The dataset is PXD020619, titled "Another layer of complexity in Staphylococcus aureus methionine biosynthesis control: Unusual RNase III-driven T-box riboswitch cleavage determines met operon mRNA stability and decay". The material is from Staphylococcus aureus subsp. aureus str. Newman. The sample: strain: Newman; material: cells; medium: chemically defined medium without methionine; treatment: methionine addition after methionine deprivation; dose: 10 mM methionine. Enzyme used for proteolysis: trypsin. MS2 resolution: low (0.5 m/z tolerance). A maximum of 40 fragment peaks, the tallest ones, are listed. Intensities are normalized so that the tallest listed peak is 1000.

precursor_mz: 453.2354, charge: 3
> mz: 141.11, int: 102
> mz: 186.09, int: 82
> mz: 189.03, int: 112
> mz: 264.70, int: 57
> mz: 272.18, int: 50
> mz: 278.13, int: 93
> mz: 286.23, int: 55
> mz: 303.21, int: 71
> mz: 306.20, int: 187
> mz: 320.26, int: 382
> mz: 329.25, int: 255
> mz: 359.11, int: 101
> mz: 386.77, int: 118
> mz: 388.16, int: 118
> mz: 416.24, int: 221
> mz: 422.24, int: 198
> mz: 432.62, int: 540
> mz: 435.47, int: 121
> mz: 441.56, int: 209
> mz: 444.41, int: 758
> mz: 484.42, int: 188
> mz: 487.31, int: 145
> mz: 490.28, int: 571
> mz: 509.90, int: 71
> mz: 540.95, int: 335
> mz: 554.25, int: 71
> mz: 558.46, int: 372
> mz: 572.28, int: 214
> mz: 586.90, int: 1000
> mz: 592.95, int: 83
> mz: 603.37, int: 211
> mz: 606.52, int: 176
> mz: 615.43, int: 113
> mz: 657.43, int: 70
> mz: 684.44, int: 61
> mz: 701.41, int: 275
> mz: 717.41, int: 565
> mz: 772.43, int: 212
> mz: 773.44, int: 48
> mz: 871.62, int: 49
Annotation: 278.13 is y2 +MK | 264.70 is y4++ +HL | 657.43 is y5 +E | 329.25 is y5++ | 772.43 is y6 +D | 386.77 is y6++ | 871.62 is y7 +V | 509.90 is y8++ +F | 558.46 is y9++ +P | 586.90 is y10++ +G | 186.09 is b1 +[Carbamidomethyl]-K | 487.31 is b4 +GPF | 701.41 is b6 +VD | 484.42 is b8++ +EH | 540.95 is b9++ +L | 606.52 is b10++ +M | 320.26 is y5-H2O++ | 684.44 is b6-NH3 | 773.44 is y6 13C
Proposed peptides:
#1 [Carbamidomethyl]-KGPFVDEHLMK (confidence 0.75)
#2 something else (confidence 0.25)
Measured neutral mass: 1356.684 Da